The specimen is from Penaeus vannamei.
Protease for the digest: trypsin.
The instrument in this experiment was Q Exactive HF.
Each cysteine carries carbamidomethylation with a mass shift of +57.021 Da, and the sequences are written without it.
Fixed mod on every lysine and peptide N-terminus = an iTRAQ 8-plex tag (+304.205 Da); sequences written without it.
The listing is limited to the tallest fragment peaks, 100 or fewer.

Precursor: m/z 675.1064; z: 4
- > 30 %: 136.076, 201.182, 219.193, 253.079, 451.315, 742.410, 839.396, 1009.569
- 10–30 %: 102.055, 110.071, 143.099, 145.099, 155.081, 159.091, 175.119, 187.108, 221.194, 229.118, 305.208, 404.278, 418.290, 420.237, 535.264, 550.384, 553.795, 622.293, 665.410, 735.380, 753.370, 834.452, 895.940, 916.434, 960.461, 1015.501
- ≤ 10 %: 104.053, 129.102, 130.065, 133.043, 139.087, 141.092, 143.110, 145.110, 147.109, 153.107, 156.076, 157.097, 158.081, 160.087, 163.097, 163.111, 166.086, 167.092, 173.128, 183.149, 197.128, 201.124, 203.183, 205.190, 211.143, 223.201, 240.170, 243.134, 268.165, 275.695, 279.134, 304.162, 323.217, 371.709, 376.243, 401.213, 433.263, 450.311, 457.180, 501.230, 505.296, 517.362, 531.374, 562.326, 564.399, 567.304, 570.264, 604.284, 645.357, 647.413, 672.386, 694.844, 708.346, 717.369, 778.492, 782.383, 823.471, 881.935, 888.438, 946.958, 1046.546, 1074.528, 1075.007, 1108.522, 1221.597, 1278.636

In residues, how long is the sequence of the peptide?
Peptide length = 18 residues.

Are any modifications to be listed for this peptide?
The answer is no.

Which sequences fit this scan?
DDSIVCNIGHFDIEIDVK (99%)

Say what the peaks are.
- 102.055: E immonium
- 110.071: H immonium
- 133.043: C(cam) immonium
- 275.695: y2++
- 420.237: b1
- 451.315: y1
- 457.180: internal GHFD
- 535.264: b2
- 550.384: y2
- 604.284: b3-H2O
- 622.293: b3
- 647.413: y3-H2O
- 665.410: y3
- 708.346: b10++
- 717.369: b4-H2O
- 735.380: b4
- 778.492: y4
- 834.452: b5
- 839.396: b12++
- 895.940: b13++
- 960.461: b14++
- 1074.528: b16++
- 1108.522: b7
- 1221.597: b8
- 1278.636: b9

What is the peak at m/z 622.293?
m/z 622.293: b3, the first 3 residues (DDS), charge 1+.

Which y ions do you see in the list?
y1, y2, y3 and y4.